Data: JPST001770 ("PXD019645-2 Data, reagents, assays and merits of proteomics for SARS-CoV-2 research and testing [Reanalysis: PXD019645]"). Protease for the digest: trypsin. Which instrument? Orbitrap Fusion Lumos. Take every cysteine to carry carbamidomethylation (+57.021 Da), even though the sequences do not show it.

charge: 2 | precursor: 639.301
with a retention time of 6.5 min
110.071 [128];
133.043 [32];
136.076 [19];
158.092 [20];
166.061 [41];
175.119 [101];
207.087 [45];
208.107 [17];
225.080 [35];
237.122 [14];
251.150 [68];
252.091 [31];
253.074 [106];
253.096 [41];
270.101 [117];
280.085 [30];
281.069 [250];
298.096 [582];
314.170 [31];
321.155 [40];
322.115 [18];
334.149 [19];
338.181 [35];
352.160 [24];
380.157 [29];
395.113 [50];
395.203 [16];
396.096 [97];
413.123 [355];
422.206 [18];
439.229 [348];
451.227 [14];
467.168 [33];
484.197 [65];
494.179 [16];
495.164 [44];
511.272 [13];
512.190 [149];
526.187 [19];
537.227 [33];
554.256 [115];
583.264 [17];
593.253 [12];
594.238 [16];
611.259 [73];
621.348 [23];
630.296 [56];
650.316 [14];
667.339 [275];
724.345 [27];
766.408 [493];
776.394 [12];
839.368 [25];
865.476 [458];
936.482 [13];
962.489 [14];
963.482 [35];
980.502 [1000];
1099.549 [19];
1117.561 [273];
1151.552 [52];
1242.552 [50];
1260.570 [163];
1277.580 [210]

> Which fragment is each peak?
- immonium H, 110.071
- a1, 133.043
- immonium Y, 136.076
- y1-NH3, 158.092
- y1, 175.119
- a2, 270.101
- b2-H2O, 280.085
- b2, 298.096
- internal-DVV, 314.170
- y2-NH3, 321.155
- y2, 338.181
- internal-HDV, 352.160
- b3-H2O, 395.113
- b3, 413.123
- y3-NH3, 422.206
- y3, 439.229
- internal-HDVV, 451.227
- a4, 484.197
- b4-H2O, 494.179
- b4, 512.190
- y4-NH3, 537.227
- y4, 554.256
- a5, 583.264
- b5-H2O, 593.253
- b5, 611.259
- p-H2O(2+), 630.296
- y5-NH3, 650.316
- y5, 667.339
- b6, 724.345
- y6, 766.408
- b7, 839.368
- y7, 865.476
- y8-H2O, 962.489
- y8-NH3, 963.482
- y8, 980.502
- y9-H2O, 1099.549
- y9, 1117.561

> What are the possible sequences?
CHDVVIDTYR
Probability correct: 99%

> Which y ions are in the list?
y1, y2, y3, y4, y5, y6, y7, y8 and y9.

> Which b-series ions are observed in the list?
b2, b3, b4, b5, b6 and b7.

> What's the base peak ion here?
m/z 980.502 is labelled y8, which refers to the last 8 residues (DVVIDTYR), charge 1+.

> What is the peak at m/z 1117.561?
The annotation at m/z 1117.561 is y9, which stands for the last 9 residues (HDVVIDTYR), charge 1+.